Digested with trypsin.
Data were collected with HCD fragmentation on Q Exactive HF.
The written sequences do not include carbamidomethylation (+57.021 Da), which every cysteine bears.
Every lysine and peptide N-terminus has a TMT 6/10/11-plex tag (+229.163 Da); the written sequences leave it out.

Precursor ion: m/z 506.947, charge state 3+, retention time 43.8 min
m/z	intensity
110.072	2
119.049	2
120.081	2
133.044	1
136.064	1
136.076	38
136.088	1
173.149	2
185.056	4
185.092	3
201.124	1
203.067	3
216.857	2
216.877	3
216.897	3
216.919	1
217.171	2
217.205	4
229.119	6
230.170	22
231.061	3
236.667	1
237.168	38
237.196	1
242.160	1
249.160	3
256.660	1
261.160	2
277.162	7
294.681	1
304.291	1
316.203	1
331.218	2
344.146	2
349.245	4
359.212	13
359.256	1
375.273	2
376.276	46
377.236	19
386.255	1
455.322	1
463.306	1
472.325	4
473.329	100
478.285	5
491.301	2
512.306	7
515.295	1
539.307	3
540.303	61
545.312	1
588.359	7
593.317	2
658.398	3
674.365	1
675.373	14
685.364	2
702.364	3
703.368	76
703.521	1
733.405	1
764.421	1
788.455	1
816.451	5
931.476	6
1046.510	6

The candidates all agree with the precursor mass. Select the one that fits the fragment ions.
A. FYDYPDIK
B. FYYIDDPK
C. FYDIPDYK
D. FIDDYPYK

Candidate B. Ion matches (b and y): 3 for A, 11 for B, 3 for C and 2 for D.

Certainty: almost certain, 99%
Assigned peaks: {"120.081": "imm F", "136.076": "imm Y", "201.124": "ID-CO internal", "203.067": "DD-CO internal", "229.119": "ID internal", "230.170": "intact tag", "231.061": "DD internal", "237.168": "y2++", "294.681": "y3++", "344.146": "IDD internal", "349.245": "a1", "376.276": "y1", "377.236": "b1", "455.322": "y2-H2O", "473.329": "y2", "512.306": "a2", "540.303": "b2", "588.359": "y3", "675.373": "a3", "685.364": "b3-H2O", "703.368": "b3", "788.455": "a4", "816.451": "b4", "931.476": "b5", "1046.510": "b6"}